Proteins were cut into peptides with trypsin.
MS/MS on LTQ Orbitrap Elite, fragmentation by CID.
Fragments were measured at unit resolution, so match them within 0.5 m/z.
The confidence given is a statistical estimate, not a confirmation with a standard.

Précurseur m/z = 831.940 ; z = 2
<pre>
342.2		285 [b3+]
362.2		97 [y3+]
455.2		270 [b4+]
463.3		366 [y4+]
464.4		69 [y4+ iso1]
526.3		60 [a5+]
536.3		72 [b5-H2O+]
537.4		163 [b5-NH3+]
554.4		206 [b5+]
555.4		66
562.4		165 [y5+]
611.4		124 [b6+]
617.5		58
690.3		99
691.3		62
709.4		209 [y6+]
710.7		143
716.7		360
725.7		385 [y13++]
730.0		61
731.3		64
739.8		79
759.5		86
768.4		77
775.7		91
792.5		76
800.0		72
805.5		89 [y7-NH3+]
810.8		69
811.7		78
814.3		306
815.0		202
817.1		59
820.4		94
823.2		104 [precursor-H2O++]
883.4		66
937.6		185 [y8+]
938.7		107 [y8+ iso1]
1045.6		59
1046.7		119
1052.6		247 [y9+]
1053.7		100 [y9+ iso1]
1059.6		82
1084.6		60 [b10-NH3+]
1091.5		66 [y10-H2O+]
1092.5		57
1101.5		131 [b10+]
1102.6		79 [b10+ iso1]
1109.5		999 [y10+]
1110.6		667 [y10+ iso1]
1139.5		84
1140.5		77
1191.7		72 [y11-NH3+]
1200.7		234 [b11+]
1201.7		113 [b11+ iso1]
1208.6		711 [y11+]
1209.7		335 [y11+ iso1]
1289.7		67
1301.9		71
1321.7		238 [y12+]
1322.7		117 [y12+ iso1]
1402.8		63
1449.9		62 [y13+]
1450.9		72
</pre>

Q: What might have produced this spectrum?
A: NVQIVGDDLFVTNTK
Reliability: 0.99
Not ruled out: none in contention

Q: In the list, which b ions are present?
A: b3, b4, b5, b6, b10 and b11.

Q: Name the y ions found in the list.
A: y3, y4, y5, y6, y8, y9, y10, y11, y12 and y13.

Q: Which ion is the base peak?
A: m/z 1109.5 is labelled y10+, which refers to the last 10 residues (GDDLFVTNTK), charge 1+.

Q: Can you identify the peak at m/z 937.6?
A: m/z 937.6: y8+, the last 8 residues (DLFVTNTK), charge 1+.